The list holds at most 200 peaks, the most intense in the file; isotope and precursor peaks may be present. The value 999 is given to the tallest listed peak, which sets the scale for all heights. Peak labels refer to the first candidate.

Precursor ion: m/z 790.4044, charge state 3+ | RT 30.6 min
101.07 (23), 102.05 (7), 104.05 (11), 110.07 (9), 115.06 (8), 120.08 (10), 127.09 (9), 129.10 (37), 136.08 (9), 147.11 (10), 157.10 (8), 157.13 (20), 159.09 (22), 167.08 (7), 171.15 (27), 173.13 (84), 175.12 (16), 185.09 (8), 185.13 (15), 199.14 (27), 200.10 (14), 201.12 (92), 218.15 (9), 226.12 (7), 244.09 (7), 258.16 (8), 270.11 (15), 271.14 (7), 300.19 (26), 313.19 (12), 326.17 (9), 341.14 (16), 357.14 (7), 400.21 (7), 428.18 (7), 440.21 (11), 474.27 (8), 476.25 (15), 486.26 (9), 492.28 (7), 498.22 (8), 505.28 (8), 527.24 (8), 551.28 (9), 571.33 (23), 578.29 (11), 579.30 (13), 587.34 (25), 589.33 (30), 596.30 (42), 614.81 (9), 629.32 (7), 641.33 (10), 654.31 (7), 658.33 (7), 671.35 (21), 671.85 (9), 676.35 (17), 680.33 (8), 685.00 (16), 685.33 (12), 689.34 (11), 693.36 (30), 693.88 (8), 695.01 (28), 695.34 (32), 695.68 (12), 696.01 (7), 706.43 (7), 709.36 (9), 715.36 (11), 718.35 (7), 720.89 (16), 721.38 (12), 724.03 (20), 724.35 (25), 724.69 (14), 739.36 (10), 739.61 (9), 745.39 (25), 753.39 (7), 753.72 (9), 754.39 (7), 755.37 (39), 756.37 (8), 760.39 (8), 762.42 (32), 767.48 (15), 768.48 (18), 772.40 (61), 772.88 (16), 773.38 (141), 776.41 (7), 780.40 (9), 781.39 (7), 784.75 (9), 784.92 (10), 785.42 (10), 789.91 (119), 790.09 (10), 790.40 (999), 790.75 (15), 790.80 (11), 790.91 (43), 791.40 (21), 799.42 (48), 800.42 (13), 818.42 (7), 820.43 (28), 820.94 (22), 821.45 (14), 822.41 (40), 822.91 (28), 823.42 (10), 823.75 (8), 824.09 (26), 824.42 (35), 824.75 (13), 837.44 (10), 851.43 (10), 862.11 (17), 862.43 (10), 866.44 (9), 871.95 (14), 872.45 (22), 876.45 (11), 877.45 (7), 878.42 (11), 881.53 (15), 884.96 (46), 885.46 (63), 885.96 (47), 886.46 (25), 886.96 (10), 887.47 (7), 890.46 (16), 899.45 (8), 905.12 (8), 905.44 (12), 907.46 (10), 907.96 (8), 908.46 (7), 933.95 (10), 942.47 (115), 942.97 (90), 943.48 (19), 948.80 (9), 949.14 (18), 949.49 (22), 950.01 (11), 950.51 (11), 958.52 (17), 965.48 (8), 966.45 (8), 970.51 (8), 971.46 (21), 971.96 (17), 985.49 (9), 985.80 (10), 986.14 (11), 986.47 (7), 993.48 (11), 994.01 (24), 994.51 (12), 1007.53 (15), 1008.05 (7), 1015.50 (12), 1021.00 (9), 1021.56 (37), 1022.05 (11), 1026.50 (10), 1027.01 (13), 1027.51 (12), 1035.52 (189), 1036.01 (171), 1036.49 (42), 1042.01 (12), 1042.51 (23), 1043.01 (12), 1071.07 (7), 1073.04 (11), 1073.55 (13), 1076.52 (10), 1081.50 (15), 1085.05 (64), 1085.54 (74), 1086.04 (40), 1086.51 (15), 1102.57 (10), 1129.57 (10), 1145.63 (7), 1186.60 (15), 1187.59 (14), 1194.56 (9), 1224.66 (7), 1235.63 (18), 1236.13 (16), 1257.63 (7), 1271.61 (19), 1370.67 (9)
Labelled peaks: [(101.07, "imm Q"), (102.05, "imm E"), (110.07, "imm H"), (120.08, "imm F"), (129.10, "y1-H2O"), (147.11, "y1"), (159.09, "imm W"), (173.13, "a2"), (201.12, "b2"), (300.19, "b3"), (400.21, "y6++"), (486.26, "b4"), (587.34, "y4"), (614.81, "y10++"), (671.35, "y11++"), (671.85, "y11++ iso1"), (720.89, "y12++"), (776.41, "y13-NH3++"), (784.92, "y13++"), (785.42, "y13++ iso1"), (790.40, "precursor+++"), (799.42, "y6"), (800.42, "y6 iso1"), (820.43, "y14++"), (820.94, "y14++ iso1"), (876.45, "y15-NH3++"), (884.96, "y15++"), (885.46, "y15++ iso1"), (885.96, "y15++ iso2"), (886.46, "y15++ iso3"), (933.95, "y16-NH3++"), (942.47, "y16++"), (942.97, "y16++ iso1"), (943.48, "y16++ iso2"), (965.48, "b17++"), (1026.50, "y17-H2O++"), (1027.01, "y17-H2O++ iso1"), (1027.51, "y17-H2O++ iso2"), (1035.52, "y17++"), (1036.01, "y17++ iso1"), (1076.52, "y18-NH3++"), (1085.05, "y18++")]
Best hit: SLVWDEAQVLTGRDPDFHRK (99%)
Theoretical neutral mass: 2368.1924 Da | Mass error: -0.4 ppm | Intensity explained: 49% | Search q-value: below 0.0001

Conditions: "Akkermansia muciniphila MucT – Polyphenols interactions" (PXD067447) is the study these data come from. The sample comes from Akkermansia muciniphila ATCC BAA-835. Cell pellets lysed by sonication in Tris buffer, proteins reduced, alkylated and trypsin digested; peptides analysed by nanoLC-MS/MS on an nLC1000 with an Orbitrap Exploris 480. The digest was prepared with trypsin. Fragmentation by HCD; spectra measured on Orbitrap Exploris 480.